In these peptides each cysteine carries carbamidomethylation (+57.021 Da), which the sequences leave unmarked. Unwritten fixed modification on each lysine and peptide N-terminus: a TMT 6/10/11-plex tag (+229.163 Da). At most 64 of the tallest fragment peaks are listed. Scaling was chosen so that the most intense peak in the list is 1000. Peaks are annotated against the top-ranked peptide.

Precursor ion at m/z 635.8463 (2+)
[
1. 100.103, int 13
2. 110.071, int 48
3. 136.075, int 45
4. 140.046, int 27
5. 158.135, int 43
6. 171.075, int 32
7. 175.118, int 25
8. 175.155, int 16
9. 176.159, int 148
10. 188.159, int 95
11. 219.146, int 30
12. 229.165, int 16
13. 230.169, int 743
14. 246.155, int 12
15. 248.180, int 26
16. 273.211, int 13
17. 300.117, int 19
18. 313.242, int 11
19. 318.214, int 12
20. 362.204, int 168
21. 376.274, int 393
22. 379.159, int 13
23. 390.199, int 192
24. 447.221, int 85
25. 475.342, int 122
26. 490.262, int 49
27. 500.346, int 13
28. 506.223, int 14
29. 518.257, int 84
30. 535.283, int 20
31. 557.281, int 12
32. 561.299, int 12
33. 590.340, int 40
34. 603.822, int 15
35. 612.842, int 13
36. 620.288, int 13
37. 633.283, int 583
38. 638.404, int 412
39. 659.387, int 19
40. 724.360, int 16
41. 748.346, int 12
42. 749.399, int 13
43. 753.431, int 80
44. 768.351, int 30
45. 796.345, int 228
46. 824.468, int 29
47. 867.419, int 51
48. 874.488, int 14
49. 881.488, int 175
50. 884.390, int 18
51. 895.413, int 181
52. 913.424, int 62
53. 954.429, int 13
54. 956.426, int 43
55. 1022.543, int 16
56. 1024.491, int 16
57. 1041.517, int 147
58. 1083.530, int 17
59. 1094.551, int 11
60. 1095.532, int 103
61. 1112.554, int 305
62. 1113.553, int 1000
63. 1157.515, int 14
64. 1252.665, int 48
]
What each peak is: {"136.08": "immonium Y", "230.17": "cleaved tag", "362.20": "a1", "376.27": "y1", "390.20": "b1", "447.22": "b2", "475.34": "y2", "490.26": "a3", "518.26": "b3", "633.28": "b4", "638.40": "y3", "753.43": "y4", "768.35": "a5", "796.35": "b5", "824.47": "y5", "867.42": "a6", "881.49": "y6", "895.41": "b6"}
Candidates:
1) CGADYVK (prob. 99%)
Molecular formula: C50[13C]8H93N11[15N]2O16S; Calculated monoisotopic mass: 1269.6793 Da; Matched intensity: 58%; Neutral mass: 1269.678 Da; Order not fixed by the main ion series: none

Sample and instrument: Sample organism: Nematostella vectensis. Sample conditions: material: decellularized mesoglea (extracellular matrix). Digestion protease: trypsin. Measured on Q Exactive.